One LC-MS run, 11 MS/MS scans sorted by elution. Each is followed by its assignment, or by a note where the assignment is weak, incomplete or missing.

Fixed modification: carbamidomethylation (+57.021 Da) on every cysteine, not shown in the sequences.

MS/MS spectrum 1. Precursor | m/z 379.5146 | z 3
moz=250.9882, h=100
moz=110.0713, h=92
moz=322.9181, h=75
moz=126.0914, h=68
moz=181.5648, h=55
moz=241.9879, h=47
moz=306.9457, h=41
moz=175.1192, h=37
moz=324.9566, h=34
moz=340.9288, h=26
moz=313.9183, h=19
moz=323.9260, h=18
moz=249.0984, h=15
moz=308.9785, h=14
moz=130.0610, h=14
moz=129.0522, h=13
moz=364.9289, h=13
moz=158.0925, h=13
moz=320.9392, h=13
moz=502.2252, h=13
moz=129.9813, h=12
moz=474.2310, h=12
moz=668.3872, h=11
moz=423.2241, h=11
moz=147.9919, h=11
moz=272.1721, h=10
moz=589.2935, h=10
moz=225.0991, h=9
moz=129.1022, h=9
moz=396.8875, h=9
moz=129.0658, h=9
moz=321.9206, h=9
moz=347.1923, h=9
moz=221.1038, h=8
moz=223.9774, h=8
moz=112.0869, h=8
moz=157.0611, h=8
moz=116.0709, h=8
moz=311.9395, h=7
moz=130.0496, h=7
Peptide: no peptide assigned

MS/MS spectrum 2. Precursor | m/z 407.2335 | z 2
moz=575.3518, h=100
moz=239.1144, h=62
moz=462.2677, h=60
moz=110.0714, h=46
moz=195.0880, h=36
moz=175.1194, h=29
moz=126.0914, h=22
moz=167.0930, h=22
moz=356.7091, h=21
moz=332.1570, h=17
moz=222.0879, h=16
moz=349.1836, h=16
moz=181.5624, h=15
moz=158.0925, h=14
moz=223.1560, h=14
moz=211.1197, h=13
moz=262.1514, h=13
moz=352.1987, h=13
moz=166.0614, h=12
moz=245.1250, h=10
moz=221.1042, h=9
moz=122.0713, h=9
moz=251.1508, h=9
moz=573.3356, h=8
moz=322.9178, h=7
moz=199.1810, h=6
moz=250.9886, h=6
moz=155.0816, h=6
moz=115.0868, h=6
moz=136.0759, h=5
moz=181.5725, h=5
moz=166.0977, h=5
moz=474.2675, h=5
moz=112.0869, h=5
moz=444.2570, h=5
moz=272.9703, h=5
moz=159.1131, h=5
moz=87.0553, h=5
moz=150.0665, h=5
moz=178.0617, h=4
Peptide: THLISSR, very high
Elemental formula: C34H60N12O11 | Intensity explained: 68% | Bonds covered: 6 of 6 | Protein: DNA mismatch repair protein MSH2 (MSH2, P25847) | Residues the ladder does not order: none
Annotated peaks:
175.1194  y1
262.1514  y2
349.1836  y3
462.2677  y4
575.3518  y5
356.7091  y6²⁺
239.1144  b2
352.1987  b3
158.0925  y1-NH3
245.1250  y2-NH3
332.1570  y3-NH3
444.2570  y4-H2O
221.1042  b2-H2O
211.1197  a2
223.1560  int HL-CO
251.1508  int HL
110.0714  immonium H
112.0869  immonium R-NH3

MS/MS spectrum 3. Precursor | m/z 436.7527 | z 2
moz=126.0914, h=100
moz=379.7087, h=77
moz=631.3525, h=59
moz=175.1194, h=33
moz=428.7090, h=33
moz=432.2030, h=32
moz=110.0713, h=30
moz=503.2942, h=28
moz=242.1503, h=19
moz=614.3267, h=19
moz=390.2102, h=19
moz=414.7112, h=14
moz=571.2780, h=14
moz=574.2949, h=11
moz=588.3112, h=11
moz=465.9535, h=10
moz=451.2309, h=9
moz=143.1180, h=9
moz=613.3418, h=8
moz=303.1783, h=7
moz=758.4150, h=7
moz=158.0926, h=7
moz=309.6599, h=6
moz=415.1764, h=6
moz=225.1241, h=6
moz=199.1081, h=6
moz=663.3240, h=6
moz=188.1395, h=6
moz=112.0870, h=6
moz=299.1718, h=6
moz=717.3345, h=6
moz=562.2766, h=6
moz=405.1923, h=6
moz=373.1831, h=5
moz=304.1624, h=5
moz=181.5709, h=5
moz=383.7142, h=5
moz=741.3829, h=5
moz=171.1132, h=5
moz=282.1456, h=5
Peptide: AK[Acetyl]QLSQR, high
Elemental formula: C36H65N13O12 | Intensity explained: 50% | Bonds covered: 5 of 6 | Protein: Inositol hexakisphosphate kinase 1 (KCS1, Q12494) | Residues the ladder does not order: A1-K2
Annotated peaks:
175.1194  y1
303.1783  y2
390.2102  y3
503.2942  y4
631.3525  y5
242.1503  b2
158.0926  y1-NH3
373.1831  y3-NH3
613.3418  y5-H2O
614.3267  y5-NH3
225.1241  b2-NH3
112.0870  immonium R-NH3
126.0914  immonium K(ac)-NH3
143.1180  immonium K(ac)

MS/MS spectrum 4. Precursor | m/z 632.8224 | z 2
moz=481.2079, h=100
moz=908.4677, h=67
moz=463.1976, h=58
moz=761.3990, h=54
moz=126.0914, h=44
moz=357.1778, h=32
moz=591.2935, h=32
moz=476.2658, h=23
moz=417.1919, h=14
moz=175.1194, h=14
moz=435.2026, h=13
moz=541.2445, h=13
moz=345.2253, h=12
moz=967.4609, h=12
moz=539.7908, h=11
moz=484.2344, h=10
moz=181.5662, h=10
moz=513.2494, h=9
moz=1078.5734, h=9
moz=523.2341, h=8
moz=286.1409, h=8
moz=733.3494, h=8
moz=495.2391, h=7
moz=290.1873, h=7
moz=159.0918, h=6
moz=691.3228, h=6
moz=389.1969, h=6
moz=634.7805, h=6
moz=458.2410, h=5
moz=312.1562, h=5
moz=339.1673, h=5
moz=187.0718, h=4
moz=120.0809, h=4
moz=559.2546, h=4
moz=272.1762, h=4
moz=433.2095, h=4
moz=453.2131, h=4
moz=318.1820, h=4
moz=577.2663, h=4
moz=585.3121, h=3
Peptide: not identified

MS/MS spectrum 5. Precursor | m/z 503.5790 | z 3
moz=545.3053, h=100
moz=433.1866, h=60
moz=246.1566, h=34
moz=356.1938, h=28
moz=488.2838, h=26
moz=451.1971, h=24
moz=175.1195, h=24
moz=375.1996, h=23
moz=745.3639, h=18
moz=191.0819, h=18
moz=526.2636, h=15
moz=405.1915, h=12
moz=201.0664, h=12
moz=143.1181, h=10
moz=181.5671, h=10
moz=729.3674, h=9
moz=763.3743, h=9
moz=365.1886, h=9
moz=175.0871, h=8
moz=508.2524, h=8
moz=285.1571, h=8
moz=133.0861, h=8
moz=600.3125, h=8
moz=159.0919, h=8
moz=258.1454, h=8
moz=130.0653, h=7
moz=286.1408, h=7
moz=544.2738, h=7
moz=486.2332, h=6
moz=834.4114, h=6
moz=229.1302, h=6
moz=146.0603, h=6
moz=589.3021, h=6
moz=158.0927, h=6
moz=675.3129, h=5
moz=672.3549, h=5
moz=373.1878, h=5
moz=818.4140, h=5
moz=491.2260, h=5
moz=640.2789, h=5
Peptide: no confident match

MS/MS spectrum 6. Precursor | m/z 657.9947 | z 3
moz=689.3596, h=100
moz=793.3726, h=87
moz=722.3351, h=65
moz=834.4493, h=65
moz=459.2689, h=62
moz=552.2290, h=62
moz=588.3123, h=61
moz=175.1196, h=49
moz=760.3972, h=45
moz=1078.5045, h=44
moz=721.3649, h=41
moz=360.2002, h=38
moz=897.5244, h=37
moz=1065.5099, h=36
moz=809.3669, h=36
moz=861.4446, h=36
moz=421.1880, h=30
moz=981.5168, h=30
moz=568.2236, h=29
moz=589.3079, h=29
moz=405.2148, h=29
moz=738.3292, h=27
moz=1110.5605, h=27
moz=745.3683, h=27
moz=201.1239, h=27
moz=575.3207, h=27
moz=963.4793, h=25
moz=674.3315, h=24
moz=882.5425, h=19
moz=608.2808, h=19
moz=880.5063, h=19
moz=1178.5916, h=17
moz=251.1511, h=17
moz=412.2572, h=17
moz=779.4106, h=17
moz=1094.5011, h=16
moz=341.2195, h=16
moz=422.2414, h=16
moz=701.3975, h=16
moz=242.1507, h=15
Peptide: unidentified
A peptide near this m/z would explain some peaks: DLQNHLLFETATEVANR, 3+, precursor 657.67. Ions: y1 175.1196, y3 360.2002, y4 459.2689, y5 588.3123, b5 608.2808, y6 689.3596, b6 721.3649, y7 760.3972, b7 834.4493, y8 861.4446, b8 981.5168, b9 1110.5605

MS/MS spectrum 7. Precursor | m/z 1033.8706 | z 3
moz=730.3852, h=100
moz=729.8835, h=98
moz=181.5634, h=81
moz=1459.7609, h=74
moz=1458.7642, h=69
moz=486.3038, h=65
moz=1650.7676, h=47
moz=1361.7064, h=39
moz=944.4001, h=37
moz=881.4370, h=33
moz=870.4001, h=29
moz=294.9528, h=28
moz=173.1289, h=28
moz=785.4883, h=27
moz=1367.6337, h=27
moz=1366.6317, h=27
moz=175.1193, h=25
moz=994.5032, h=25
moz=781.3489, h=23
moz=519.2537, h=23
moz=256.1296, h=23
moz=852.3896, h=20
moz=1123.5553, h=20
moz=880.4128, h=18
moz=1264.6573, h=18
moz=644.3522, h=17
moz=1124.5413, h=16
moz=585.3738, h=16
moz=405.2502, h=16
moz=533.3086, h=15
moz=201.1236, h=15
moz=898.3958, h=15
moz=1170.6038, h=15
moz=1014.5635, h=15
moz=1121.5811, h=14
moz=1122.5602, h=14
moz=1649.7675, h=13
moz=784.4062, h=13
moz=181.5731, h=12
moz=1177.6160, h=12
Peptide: TATISAESPPPLQYNAPPSYNDTVVPLTR, high
Elemental formula: C138H215N35O46 | Intensity explained: 53% | Bonds covered: 10 of 28 | Protein: MAP-homologous protein 1 (MHP1, P43638) | Residues the ladder does not order: T1-P9, P10-A16, N21-D22, T23-V24, P26-T28
Annotated peaks:
175.1193  y1
486.3038  y4
585.3738  y5
785.4883  y7
1014.5635  y9
1177.6160  y10
1264.6573  y11
1361.7064  y12
1458.7642  y13
729.8835  y13²⁺
1121.5811  y20²⁺
256.1296  b3-H2O
405.2502  int PPPL
519.2537  int LQYN
533.3086  int PPPLQ
730.3852  y13²⁺+i
1459.7609  y13+i

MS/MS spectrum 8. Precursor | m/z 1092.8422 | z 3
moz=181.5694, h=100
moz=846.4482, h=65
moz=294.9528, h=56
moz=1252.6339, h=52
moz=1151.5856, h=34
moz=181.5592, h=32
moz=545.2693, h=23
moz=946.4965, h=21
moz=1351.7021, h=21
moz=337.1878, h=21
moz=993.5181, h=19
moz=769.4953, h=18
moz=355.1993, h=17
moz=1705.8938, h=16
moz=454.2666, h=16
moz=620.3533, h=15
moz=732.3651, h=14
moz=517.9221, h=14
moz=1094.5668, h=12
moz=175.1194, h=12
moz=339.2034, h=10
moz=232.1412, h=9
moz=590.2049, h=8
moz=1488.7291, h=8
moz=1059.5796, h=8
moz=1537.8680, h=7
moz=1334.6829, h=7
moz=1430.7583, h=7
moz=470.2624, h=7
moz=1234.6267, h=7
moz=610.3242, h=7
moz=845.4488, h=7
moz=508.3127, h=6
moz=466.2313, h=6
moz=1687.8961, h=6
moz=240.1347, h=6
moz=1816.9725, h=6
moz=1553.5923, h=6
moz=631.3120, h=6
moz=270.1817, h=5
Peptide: WCQDQFDDESLFPSK[Acetyl]VTGTFPEGFIQR, high
Elemental formula: C148H210N36O47S | Intensity explained: 49% | Bonds covered: 10 of 26 | Protein: DBF2 kinase activator protein MOB1 (MOB1, P40484) | Residues the ladder does not order: W1-D4, Q5-F12, P13-K15, P21-E22, G23-Q26
Annotated peaks:
175.1194  y1
620.3533  y5
846.4482  y7
993.5181  y8
1094.5668  y9
1151.5856  y10
1252.6339  y11
1351.7021  y12
1705.8938  y15
590.2049  b4
732.3651  y6-NH3
1234.6267  y11-H2O
1334.6829  y12-NH3
1687.8961  y15-H2O
1553.5923  b12-H2O
270.1817  int K[Acetyl]V
337.1878  int PSK[Acetyl]-H2O
355.1993  int PSK[Acetyl]
454.2666  int PSK[Acetyl]V

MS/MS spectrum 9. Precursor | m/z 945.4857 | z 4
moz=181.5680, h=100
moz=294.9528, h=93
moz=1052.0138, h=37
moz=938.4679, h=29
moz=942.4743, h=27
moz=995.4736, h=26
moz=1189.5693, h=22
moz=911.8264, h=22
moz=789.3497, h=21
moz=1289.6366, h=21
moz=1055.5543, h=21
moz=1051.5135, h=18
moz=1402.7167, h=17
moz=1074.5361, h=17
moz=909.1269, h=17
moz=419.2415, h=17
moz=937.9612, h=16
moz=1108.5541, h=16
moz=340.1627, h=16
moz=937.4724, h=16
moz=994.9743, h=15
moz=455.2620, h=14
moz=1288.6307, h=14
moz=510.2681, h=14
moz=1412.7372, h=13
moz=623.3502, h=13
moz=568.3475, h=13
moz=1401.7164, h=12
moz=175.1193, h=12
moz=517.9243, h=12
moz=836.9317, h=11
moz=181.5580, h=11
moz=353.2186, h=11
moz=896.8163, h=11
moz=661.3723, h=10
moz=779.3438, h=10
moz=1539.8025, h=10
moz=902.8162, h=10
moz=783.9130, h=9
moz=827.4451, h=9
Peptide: unknown

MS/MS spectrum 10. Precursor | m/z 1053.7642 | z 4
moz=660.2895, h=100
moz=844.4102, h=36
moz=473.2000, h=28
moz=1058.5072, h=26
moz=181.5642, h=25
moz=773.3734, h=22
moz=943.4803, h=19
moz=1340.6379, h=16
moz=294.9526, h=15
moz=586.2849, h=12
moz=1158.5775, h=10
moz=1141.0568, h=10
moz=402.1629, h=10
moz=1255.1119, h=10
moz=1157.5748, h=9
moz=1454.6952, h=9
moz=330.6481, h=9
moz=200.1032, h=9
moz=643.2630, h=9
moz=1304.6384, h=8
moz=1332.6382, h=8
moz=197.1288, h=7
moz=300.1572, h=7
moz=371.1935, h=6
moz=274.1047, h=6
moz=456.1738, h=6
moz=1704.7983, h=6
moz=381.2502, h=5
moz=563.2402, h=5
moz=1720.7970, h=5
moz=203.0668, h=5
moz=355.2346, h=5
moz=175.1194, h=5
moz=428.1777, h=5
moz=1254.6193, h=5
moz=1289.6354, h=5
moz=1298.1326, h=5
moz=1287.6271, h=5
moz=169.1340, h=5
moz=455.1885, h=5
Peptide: unidentified

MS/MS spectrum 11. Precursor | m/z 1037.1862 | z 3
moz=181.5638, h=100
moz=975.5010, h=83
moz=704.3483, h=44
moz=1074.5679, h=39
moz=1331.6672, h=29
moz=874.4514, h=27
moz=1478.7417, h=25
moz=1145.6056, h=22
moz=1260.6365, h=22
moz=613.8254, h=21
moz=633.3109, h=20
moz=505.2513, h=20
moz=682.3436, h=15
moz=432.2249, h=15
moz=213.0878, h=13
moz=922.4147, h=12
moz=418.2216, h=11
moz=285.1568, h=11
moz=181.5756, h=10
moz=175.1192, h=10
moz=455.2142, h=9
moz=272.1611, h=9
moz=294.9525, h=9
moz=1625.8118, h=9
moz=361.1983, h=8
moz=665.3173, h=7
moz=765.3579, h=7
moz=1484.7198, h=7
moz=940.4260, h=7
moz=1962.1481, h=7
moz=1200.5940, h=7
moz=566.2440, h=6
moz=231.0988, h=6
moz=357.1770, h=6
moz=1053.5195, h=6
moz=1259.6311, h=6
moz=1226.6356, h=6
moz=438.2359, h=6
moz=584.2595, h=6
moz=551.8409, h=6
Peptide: unidentified

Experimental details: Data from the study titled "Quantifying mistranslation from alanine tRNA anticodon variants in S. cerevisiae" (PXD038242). Origin (species): Saccharomyces cerevisiae. Bead-beating lysis, reduction/alkylation, LysC digestion (or Sulfo-NHS acetylation plus trypsin for Lys variants), C18 stage-tip desalting; C18 nanoLC 95-min gradient, Orbitrap Eclipse data-dependent HCD MS/MS. Conditions of this sample: material: cells; medium: medium lacking leucine and uracil. Digestion: trypsin. Which instrument and fragmentation? Orbitrap Eclipse and HCD.